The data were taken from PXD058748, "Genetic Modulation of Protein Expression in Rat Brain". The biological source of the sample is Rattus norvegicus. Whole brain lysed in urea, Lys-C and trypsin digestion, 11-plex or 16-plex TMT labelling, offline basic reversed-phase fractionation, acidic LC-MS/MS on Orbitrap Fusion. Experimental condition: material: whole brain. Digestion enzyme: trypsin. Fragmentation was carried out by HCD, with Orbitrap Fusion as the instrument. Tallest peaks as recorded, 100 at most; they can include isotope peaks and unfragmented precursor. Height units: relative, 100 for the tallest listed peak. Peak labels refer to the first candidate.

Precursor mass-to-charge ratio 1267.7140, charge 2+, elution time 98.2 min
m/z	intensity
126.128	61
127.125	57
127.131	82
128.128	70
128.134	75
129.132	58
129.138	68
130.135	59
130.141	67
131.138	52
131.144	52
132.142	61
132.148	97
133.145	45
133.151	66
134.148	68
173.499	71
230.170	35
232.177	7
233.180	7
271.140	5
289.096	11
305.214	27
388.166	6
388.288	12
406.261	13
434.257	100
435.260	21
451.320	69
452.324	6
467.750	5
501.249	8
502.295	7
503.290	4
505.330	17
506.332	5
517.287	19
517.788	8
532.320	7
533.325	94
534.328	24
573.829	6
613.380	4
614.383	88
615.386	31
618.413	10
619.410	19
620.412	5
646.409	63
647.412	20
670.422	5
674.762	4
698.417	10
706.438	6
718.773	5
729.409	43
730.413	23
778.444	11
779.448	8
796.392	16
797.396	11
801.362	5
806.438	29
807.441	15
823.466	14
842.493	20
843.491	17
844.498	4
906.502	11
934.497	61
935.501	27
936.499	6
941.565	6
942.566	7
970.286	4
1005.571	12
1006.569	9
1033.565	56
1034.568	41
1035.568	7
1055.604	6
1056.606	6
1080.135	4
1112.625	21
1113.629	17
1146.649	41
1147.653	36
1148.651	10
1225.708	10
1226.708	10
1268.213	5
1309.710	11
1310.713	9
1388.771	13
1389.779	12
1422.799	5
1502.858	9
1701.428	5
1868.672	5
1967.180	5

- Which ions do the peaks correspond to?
  451.320 y1 +K(+304.21) | 614.383 y2 +Y | 729.409 y3 +D | 842.493 y4 +I | 941.565 y5 +V | 1055.604 y6 +N | 1112.625 y7 +G | 1225.708 y8 +L | 1388.771 y9 +Y | 434.257 b1 +(+304.21)-E | 533.325 b2 +V | 646.409 b3 +I | 806.438 b4 +C(+57.02) | 934.497 b5 +Q | 1033.565 b6 +V | 1146.649 b7 +L | 1309.710 b8 +Y | 1422.799 b9 +L | 406.261 a1 | 505.330 a2 | 618.413 a3 | 778.444 a4 | 906.502 a5 | 1005.571 a6 | 271.140 int(GNV) | 289.096 int(C(+57.02)Q) | 388.166 int(C(+57.02)QV) | 501.249 int(VIC(+57.02)Q) | 305.214 intact tag | 126.128 reporter ion | 127.125 reporter ion | 127.131 reporter ion | 128.128 reporter ion | 128.134 reporter ion | 129.132 reporter ion | 129.138 reporter ion | 130.135 reporter ion | 130.141 reporter ion | 131.138 reporter ion | 131.144 reporter ion | 132.142 reporter ion | 132.148 reporter ion | 133.145 reporter ion | 133.151 reporter ion | 134.148 reporter ion | 435.260 b1 isotope | 452.324 y1 isotope | 506.332 a2 isotope | 534.328 b2 isotope | 615.386 y2 isotope | 647.412 b3 isotope | 730.413 y3 isotope | 779.448 a4 isotope | 807.441 b4 isotope | 843.491 y4 isotope | 844.498 y4 2nd isotope | 935.501 b5 isotope | 936.499 b5 2nd isotope | 942.566 y5 isotope | 1006.569 a6 isotope | 1034.568 b6 isotope | 1035.568 b6 2nd isotope | 1056.606 y6 isotope | 1113.629 y7 isotope | 1147.653 b7 isotope | 1148.651 b7 2nd isotope | 1226.708 y8 isotope | 1310.713 b8 isotope | 1389.779 y9 isotope

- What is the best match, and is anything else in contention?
  (+304.21)-EVIC(+57.02)QVLYLGNVIDYK(+304.21)
Estimated confidence: 99%

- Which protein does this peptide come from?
  OX-2 membrane glycoprotein (Cd200, P04218), residues 211 to 226.

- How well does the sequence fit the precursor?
  The theoretical m/z is 1267.7128, which gives an error of +0.9 ppm.